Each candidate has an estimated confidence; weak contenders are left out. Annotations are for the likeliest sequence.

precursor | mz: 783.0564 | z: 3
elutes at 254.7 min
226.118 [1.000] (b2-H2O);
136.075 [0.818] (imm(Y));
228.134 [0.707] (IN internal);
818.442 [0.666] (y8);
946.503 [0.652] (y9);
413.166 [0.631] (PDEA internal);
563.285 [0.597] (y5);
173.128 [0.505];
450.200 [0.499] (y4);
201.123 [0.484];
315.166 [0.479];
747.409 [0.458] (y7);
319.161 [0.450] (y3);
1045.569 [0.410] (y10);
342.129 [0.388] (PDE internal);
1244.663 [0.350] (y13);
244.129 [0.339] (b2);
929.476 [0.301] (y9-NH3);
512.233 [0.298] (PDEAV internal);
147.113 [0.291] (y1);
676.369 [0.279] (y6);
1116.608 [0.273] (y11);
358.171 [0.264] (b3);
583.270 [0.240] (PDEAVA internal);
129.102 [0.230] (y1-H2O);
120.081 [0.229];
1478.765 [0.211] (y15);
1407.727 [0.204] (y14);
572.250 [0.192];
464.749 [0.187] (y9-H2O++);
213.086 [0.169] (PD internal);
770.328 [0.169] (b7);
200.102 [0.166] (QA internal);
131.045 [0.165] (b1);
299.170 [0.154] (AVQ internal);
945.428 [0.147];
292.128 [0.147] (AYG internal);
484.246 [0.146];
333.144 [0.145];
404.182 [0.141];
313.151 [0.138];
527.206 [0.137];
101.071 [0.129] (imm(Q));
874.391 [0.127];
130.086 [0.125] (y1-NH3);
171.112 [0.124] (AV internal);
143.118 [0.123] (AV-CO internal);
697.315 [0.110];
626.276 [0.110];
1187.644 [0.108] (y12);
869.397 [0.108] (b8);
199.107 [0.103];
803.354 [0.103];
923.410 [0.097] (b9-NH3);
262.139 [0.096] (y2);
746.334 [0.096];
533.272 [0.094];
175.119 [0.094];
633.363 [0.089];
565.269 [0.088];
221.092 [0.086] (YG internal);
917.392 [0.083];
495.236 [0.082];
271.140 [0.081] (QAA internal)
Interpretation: [+43.0058]-SINPDEAVAYGAAVQAAILMGDK (near certain)
PTMs: carbamylation on the N-terminus | Chemical formula: C101H163N27O35S | Precursor error: -2.2 ppm | Bond coverage: 19 of 22

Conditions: Sample from Homo sapiens. Conditions of this sample: material: cell line; strain: TYKNUCP. The protein sample was treated with trypsin for digestion. Fragmented using HCD.